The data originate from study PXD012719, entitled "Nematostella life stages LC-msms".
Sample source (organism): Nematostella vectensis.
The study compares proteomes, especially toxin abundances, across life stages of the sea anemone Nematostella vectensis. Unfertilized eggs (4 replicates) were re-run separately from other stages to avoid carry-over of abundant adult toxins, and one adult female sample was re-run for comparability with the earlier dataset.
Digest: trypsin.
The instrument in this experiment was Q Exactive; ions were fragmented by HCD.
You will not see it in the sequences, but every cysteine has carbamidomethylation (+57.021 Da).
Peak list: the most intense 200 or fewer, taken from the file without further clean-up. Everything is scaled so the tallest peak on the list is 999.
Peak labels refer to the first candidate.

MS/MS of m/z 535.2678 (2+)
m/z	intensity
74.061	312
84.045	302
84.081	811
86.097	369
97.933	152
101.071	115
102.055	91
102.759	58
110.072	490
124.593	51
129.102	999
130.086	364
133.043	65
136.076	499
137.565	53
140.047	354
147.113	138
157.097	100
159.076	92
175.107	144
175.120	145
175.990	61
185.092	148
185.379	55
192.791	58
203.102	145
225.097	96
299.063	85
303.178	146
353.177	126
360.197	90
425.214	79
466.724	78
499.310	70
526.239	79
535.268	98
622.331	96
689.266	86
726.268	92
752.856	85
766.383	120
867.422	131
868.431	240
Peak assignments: 175.12 y1 +R | 360.20 y3 +AN | 622.33 y5 +YV | 766.38 y7 +GS | 867.42 y8 +T | 203.10 b2 +TT | 425.21 y8-H2O++ | 185.09 b2-H2O | 74.06 a1 | 175.11 a2 | 535.27 p++ | 136.08 imm(Y)
Possible peptides:
1. TTTGSYVANR	99%
Modifications: none | Chemical formula: C44H72N14O17 | Intensity explained: 25% | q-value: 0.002 | Source protein: Proteasome subunit beta (NEMVEDRAFT_v1g101124, A7S1L2) | Measured neutral mass: 1068.521 Da